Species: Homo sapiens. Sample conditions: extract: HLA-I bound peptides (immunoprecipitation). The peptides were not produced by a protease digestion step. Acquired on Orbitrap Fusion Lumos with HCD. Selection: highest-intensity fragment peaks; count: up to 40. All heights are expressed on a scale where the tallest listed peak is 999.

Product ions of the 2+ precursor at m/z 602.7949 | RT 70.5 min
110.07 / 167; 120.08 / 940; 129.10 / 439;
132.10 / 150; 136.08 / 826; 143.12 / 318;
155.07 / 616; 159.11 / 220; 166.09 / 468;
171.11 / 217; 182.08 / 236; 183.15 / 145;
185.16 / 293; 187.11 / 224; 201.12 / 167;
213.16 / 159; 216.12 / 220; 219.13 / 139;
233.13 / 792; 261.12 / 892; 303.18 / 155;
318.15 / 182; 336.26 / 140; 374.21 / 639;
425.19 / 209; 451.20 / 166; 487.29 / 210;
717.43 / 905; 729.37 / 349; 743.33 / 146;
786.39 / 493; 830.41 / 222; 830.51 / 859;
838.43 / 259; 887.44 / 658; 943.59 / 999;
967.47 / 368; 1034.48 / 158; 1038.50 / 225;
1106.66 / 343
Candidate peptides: {"GIM(+15.99)TGPFFRY": 0.99}
Modifications: oxidation on M3
Monoisotopic mass: 1203.5747 Da
Precursor error: +0.5 ppm
Intensity explained: 29%
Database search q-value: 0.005
Protein: Membrane-bound acylglycerophosphatidylinositol O-acyltransferase MBOAT7 (MBOAT7, Q96N66)
Location: 161-170
Neutral mass: 1203.575 Da
Stretches of unproven order: G1-I2, P6-R9
Assignments: 120.08 (immonium F) | 136.08 (immonium Y) | 143.12 (a2+) | 171.11 (b2+) | 182.08 (y1+) | 318.15 (b3+) | 729.37 (y5+) | 786.39 (y6+) | 887.44 (y7+) | 1034.48 (y8+)
Further peaks fit a co-eluting peptide: PYLLISTQIR (2+, m/z 602.36): 261.12 (b2+) | 374.21 (b3+) | 487.29 (b4+) | 717.43 (y6+) | 830.51 (y7+) | 943.59 (y8+) | 1106.66 (y9+)